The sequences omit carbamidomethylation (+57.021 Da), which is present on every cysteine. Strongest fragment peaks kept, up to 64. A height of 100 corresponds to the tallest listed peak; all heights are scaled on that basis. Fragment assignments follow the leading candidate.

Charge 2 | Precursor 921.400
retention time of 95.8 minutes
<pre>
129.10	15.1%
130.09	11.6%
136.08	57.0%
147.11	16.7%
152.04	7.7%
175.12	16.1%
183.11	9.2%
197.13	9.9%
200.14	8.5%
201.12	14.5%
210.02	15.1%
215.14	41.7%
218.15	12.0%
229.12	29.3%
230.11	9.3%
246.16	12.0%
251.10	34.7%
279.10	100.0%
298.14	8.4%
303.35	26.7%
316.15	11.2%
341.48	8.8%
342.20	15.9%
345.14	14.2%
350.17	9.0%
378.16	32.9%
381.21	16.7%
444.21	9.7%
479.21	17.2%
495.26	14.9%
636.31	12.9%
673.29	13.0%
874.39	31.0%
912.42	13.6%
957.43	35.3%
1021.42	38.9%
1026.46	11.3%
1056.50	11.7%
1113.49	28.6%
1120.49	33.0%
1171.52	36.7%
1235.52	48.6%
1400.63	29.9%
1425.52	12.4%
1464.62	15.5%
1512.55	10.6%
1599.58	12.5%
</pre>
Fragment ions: 129.10 -> y1-18, 130.09 -> y1-17, 136.08 -> Imm-Y, 147.11 -> y1, 200.14 -> y2-18, 201.12 -> y2-17, 218.15 -> y2, 229.12 -> internal-EV, 251.10 -> a2, 279.10 -> b2, 345.14 -> internal-SQE, 350.17 -> a3, 378.16 -> b3, 381.21 -> y3, 444.21 -> internal-VSQE, 495.26 -> y4, 874.39 -> y7, 957.43 -> y8-64, 1021.42 -> y8, 1056.50 -> y9-64, 1120.49 -> y9, 1400.63 -> y12-64, 1464.62 -> y12
Candidates:
* YDVSQEVM(+15.99)DTYNYAK [99%]
Mods: oxidation on M8
Elemental formula: C80H116N18O30S
Monoisotopic mass: 1840.7825 Da
Matched intensity: 59%
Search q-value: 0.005
Observed mass: 1840.785 Da
Residues the ladder does not order: Y1-D2, S4-E6, D9-Y11

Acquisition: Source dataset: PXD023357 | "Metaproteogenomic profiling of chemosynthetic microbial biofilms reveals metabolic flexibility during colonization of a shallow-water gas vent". The sample: organism: microbial mat metagenome (Epsilon- and Gammaproteobacteria); material: filamentous microbial biofilm; setting: shallow-water marine gas vent, about 3 m depth; extract: total protein, Laemmli buffer and urea, in-gel trypsin digest; method: label-free nanoLC-MS/MS, C18, Q Exactive HF, data-dependent acquisition. Digestion protease: trypsin.